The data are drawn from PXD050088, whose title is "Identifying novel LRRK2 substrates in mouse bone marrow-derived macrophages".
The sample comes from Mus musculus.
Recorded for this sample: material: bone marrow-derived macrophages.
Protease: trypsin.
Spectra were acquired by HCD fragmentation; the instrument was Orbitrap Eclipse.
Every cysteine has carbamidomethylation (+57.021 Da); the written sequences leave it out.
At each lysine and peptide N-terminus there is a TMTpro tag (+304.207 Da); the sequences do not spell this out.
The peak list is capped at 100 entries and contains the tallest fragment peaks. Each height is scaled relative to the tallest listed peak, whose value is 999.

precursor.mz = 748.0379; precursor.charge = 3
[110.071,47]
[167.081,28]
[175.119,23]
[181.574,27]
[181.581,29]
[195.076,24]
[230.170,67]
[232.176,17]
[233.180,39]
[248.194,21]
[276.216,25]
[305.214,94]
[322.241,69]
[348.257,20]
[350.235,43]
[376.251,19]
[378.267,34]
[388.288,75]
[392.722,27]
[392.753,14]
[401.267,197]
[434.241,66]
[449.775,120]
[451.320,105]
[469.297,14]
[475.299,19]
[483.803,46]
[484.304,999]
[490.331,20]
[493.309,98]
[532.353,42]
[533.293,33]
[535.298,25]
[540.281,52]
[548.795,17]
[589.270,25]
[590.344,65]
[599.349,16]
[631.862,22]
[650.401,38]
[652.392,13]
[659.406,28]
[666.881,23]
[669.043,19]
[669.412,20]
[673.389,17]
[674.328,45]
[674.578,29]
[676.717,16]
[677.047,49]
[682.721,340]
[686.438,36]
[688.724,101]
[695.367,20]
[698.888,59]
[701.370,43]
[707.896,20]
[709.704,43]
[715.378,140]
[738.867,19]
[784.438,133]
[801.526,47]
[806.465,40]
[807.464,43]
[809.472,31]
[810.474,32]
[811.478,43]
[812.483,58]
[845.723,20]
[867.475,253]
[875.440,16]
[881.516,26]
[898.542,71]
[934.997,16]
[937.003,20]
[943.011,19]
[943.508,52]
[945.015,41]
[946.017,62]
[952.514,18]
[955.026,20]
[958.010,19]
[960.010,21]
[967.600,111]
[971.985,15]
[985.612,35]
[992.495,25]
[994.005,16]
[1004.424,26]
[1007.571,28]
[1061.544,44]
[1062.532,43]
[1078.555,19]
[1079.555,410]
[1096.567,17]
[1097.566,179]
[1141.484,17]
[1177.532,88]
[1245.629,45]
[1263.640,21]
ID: ARHDT(ph)PDPS(ph)PPRK
Chance of being right: 0.99
Alternative assignments: none in contention
PTMs: phosphorylation on T5 and phosphorylation on S9; Error: -1.6 ppm; Share of listed intensity explained: 49%; Backbone bonds with an ion: 7 of 12; Protein match: BUD13 homolog (Bud13, Q8R149); Species: Mus musculus
Peak identities: y6-98^2 = 484.304; b7-98 = 1079.555; b5-98 = 867.475; y4^2 = 401.267; precursor-98^3 = 715.378; b4 = 784.438; y6-98 = 967.600; y1 = 451.320; intact tag = 305.214; b7 = 1177.532; b5-98^2 = 434.241; y8-98^2 = 590.344; b7-98^2 = 540.281; imm H = 110.071; y4 = 801.526; b2 = 532.353; y6^2 = 533.293; b4^2 = 392.722; b7^2 = 589.270; b3 = 669.412; a1 = 348.257; b1 = 376.251; y4-17^2 = 392.753